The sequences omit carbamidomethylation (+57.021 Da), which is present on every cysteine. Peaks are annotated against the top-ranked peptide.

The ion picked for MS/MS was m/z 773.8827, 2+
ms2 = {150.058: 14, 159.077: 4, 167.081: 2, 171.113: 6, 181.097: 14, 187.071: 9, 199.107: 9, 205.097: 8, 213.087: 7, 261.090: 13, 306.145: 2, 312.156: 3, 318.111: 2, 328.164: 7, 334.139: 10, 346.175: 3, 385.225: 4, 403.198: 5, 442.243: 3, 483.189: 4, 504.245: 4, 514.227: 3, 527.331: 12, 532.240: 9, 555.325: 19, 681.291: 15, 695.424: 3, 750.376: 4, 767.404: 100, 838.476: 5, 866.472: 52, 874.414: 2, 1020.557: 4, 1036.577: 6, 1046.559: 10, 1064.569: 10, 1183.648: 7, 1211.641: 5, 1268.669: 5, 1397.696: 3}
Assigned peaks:
  150.058 y1 +M
  483.189 y4 +FGE
  681.291 y6 +PT
  385.225 b3 +RVE
  442.243 b4 +G
  555.325 b5 +L
  767.404 b7 +PD
  866.472 b8 +V
  1064.569 b10 +PT
  1211.641 b11 +F
  1268.669 b12 +G
  1397.696 b13 +E
  261.090 y2-H2O
  318.111 y3-H2O
  750.376 b7-NH3
  1046.559 b10-H2O
  527.331 a5
  838.476 a8
  1036.577 a10
  1183.648 a11
  159.077 internal EG-CO
  171.113 internal GL
  181.097 internal PT-H2O
  187.071 internal EG
  199.107 internal PT
  205.097 internal FG
  213.087 internal PD
  306.145 internal TFG
  312.156 internal PDV
  328.164 internal PTF-H2O
  334.139 internal FGE
  346.175 internal PTF
  403.198 internal PTFG
  532.240 internal PTFGE
Call: RVEGLPDVPTFGEM
Chance of being right: 99%
Other contenders: none
Modifications: none
Chemical formula: C68H107N17O22S
Calculated monoisotopic mass: 1545.7497 Da
Precursor mass error: +0.7 ppm
Explained intensity: 96%
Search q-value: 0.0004
Species: Cupriavidus metallidurans
Observed mass: 1545.751 Da
Peptide ends: one end was not made by the enzyme

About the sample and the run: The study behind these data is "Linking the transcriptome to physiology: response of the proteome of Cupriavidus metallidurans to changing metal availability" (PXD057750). The sample analysed here came from Cupriavidus metallidurans CH34. The sample: medium: Tris-buffered mineral salt medium with sodium gluconate. Digestion of the proteins employed trypsin. Fragmentation was carried out by HCD, with Orbitrap Exploris 480 as the instrument.